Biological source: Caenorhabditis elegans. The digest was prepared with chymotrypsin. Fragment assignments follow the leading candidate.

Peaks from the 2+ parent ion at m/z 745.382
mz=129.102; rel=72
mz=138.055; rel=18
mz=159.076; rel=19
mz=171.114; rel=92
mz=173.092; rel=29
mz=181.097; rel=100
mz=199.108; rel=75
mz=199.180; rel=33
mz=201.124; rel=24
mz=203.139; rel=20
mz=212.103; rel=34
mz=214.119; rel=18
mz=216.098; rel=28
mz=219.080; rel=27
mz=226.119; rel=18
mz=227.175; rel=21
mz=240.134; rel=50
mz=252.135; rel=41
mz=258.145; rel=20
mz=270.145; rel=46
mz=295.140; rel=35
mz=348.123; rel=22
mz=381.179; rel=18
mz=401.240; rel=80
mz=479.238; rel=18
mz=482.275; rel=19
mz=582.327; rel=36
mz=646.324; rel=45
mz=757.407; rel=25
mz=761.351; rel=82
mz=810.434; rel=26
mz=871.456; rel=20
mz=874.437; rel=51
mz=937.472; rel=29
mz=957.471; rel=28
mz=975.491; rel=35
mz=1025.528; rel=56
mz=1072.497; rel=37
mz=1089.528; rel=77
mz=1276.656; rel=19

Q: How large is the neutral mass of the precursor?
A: With 1.00728 as the proton mass, (m/z − 1.00728) × 2 = 1488.749 Da.

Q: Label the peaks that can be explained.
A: 203.139: y2 +AL, 401.240: y4 +PT, 219.080: b2 +AM(ox), 348.123: b3 +E, 646.324: b6 +KGI, 761.351: b7 +D, 381.179: b7(2+), 874.437: b8 +I, 975.491: b9 +T, 1089.528: b10 +N, 582.327: b6-CH4SO, 810.434: b8-CH4SO, 957.471: b9-H2O, 479.238: b9-H2O(2+), 1025.528: b10-CH4SO, 1072.497: b10-NH3, 252.135: int PTA-H2O, 270.145: int PTA

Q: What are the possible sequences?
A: AM(ox)EKGIDITNPTAL (prob. 99%)

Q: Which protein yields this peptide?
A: Mortality factor related protein 1 (mrg-1, A7DTF0), residues 237 to 250.